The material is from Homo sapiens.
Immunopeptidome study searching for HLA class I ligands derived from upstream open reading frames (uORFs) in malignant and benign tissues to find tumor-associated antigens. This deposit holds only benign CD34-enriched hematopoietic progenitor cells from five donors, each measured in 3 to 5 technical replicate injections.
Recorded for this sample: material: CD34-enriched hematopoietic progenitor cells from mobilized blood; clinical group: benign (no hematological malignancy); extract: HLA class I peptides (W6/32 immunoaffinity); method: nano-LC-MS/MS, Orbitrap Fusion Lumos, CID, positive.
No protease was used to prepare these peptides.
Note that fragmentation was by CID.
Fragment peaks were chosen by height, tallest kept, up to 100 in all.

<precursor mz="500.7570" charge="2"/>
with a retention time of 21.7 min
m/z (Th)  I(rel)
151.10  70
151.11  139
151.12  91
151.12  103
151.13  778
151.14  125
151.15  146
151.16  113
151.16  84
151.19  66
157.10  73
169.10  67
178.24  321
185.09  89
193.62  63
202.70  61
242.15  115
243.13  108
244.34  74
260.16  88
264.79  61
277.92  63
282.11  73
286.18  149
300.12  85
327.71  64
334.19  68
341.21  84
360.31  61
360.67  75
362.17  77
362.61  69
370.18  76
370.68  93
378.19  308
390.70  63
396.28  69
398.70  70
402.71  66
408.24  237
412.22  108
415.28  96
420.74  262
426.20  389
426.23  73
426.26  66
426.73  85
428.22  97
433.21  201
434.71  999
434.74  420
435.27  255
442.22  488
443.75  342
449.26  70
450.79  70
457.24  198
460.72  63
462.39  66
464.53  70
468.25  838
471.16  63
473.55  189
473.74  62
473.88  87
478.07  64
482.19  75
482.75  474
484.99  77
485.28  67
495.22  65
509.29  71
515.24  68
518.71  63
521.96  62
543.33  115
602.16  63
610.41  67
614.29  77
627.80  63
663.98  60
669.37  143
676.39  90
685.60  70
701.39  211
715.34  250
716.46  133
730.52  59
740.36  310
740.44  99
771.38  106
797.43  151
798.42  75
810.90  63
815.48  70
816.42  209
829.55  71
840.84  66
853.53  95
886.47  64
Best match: SPDGTRTPAV (99%)
Mods: none; Monoisotopic mass: 999.4985 Da; Intensity explained: 16%; Bonds covered: 7 of 9; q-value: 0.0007; Protein: tRNA wybutosine-synthesizing protein 2 homolog (TRMT12, Q53H54); Position in protein: 180-189; Species: Homo sapiens; Residues whose order the peaks leave open: G4-T5, P8-A9
Peak identities: 157.10 a2, 185.09 b2, 282.11 b3-18, 286.18 y3, 300.12 b3, 433.21 b9-18^2, 442.22 b9^2, 457.24 y9^2, 543.33 y5, 614.29 b6, 701.39 y7, 715.34 b7, 816.42 y8